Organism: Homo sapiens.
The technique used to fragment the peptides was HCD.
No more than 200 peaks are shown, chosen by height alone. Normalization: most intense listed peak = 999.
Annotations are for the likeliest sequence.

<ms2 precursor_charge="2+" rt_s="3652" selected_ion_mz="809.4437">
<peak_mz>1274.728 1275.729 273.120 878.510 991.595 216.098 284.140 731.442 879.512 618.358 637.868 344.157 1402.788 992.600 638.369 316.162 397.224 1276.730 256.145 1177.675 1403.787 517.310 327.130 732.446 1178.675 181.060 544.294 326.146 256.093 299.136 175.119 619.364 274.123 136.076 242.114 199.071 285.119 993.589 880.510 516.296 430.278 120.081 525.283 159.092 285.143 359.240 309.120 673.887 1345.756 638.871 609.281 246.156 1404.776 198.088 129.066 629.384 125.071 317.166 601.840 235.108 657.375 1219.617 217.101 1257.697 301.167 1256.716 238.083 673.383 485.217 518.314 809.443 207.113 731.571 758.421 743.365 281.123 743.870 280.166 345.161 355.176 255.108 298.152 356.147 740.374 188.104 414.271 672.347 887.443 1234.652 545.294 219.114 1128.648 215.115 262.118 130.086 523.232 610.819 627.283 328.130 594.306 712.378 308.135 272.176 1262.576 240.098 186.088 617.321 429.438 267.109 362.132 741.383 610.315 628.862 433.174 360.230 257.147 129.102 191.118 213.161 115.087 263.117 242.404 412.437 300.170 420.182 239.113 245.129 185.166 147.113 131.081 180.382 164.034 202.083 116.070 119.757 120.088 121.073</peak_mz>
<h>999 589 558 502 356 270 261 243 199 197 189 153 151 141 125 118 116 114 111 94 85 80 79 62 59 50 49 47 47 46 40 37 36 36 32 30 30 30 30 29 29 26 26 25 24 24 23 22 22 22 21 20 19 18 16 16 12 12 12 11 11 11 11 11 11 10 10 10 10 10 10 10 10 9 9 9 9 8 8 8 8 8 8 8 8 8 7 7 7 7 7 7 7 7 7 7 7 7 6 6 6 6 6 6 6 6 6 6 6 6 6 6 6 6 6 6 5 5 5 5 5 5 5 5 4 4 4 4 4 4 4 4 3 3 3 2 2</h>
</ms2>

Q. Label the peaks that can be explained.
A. 120.08 = immonium F, 129.07 = int. GA, 159.09 = immonium W, 175.12 = y(1)+, 186.09 = int. QG, 188.10 = a(2)+, 198.09 = b(2)-H2O+, 199.07 = b(2)-NH3+, 216.10 = b(2)+, 217.10 = b(2)+ iso1, 246.16 = y(2)+, 255.11 = b(3)-H2O+, 256.09 = b(3)-NH3+, 256.15 = int. PW-CO, 257.15 = int. PW-CO iso1, 272.18 = int. WL-CO, 273.12 = b(3)+, 274.12 = b(3)+ iso1, 284.14 = int. PW, 285.14 = int. PW iso1, 300.17 = int. WL, 316.16 = a(4)+, 317.17 = a(4)+ iso1, 326.15 = b(4)-H2O+, 327.13 = b(4)-NH3+, 328.13 = b(4)-NH3+ iso1, 344.16 = b(4)+, 345.16 = b(4)+ iso1, 355.18 = int. APW, 359.24 = y(3)+, 397.22 = int. PWL, 430.28 = y(4)+, 517.31 = y(5)+, 518.31 = y(5)+ iso1, 544.29 = int. PWLF, 545.29 = int. PWLF iso1, 609.28 = b(6)-H2O+, 618.36 = y(6)+, 619.36 = y(6)+ iso1, 627.28 = b(6)+, 628.86 = y(11)-H2O++, 637.87 = y(11)++, 638.37 = y(11)++ iso1, 638.87 = y(11)++ iso2, 657.38 = int. PWLFL, 673.38 = y(12)++, 712.38 = a(7)+, 731.44 = y(7)+, 732.45 = y(7)+ iso1, 740.37 = b(7)+, 741.38 = b(7)+ iso1, 758.42 = int. PWLFLT, 809.44 = precursor++, 878.51 = y(8)+, 879.51 = y(8)+ iso1, 880.51 = y(8)+ iso2, 887.44 = b(8)+, 991.60 = y(9)+, 992.60 = y(9)+ iso1, 1177.68 = y(10)+, 1178.68 = y(10)+ iso1, 1256.72 = y(11)-H2O+, 1257.70 = y(11)-NH3+, 1274.73 = y(11)+, 1275.73 = y(11)+ iso1, 1276.73 = y(11)+ iso2, 1345.76 = y(12)+, 1402.79 = y(13)+, 1403.79 = y(13)+ iso1

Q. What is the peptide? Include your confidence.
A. SQGAPWLFLTSALAR 99%

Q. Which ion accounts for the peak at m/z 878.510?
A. You are looking at y(8)+ at m/z 878.510, which corresponds to the last 8 residues (FLTSALAR), charge 1+.

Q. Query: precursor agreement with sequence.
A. The m/z should be 809.4410 in theory, so the error is +3.3 ppm.

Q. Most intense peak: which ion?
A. At m/z 1274.728 the ion is y(11)+, which denotes the last 11 residues (PWLFLTSALAR), charge 1+.

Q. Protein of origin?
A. Transmembrane protein 184A (TMEM184A, Q6ZMB5), residues 42 to 56.